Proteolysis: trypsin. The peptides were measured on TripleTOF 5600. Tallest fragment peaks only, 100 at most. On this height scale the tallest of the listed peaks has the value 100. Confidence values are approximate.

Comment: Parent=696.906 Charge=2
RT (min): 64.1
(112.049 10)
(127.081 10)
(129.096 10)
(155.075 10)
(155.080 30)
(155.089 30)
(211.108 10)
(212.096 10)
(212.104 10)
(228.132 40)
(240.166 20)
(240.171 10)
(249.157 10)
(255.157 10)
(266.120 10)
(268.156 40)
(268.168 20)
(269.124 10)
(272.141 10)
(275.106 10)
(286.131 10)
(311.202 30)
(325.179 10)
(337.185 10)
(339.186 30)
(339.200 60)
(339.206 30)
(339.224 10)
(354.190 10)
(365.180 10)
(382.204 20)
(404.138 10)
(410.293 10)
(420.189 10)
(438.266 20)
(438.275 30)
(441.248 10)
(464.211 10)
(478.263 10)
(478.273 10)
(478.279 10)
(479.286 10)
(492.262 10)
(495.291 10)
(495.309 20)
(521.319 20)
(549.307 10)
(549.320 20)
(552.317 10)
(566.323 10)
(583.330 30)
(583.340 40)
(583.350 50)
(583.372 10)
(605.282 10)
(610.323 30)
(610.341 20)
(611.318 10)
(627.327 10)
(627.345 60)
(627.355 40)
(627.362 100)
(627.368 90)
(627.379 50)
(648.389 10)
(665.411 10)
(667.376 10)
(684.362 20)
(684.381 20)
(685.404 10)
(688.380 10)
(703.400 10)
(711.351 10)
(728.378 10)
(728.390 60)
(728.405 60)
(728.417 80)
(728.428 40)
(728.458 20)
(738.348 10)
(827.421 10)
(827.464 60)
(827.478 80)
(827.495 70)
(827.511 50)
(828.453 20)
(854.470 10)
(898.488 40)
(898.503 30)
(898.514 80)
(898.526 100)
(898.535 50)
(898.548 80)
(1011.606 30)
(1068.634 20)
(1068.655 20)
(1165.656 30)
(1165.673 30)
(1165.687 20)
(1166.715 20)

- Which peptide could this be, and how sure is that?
  INPGLAVTPLQNR
Confidence: near certain, 99%

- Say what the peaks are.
  b2-NH3	211.11
b2	228.13
int. PGL	268.17
int. NPG	269.12
int. PLQ	339.21
b4-NH3	365.18
b4	382.20
int. PGLAV	438.28
y8-NH3++	441.25
b5-NH3	478.26
b5	495.29
b6-NH3	549.31
b6	566.32
y11++	583.34
y5-NH3	610.32
y5	627.36
b7	665.41
precursor-NH3++	688.38
y6	728.41
y7	827.48
y8	898.51
y9	1011.61
y10	1068.63
y11	1165.67

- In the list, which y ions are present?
  y5, y6, y7, y8, y9, y10 and y11.

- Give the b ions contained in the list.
  b2, b4, b5, b6 and b7.